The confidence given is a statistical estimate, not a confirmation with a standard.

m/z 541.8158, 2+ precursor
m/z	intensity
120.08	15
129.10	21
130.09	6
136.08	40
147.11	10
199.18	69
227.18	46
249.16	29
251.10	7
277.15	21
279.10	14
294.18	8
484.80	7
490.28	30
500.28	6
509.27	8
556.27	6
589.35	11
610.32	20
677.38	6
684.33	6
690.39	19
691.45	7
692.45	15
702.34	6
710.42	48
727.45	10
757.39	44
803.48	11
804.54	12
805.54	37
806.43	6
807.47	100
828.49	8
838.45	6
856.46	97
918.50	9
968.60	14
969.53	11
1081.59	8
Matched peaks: 856.46 (y7), 199.18 (a2), 227.18 (b2), 757.39 (y6), 277.15 (y2-17), 129.10 (y1-18), 610.32 (y5), 120.08 (imm F), 147.11 (y1), 918.50 (b8-18), 294.18 (y2), 509.27 (y4), 130.09 (y1-17), 838.45 (y7-18)
Possible peptides:
1. IIVFTTNFK: confident
Modifications: none; Chemical formula: C53H83N11O13; Cleavages seen: 6 of 8; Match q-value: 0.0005; From protein: 26S protease regulatory subunit 4 homolog (LOC104213992, A0A1U7VHU0); Neutral mass: 1081.617 Da; Order taken from the database: T6-N7

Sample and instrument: Organism of origin: Nicotiana benthamiana. Sample conditions: material: leaf nuclear fractions and isolated Cajal bodies; extract: fluorescence-activated sorted nuclei and particles, crosslink reversed; method: label-free, Orbitrap Exploris 480, top20 HCD; pooled peak list. The proteins underwent trypsin digestion. Fragment m/z values are singly charged equivalents where a charge could be assigned, and as recorded otherwise.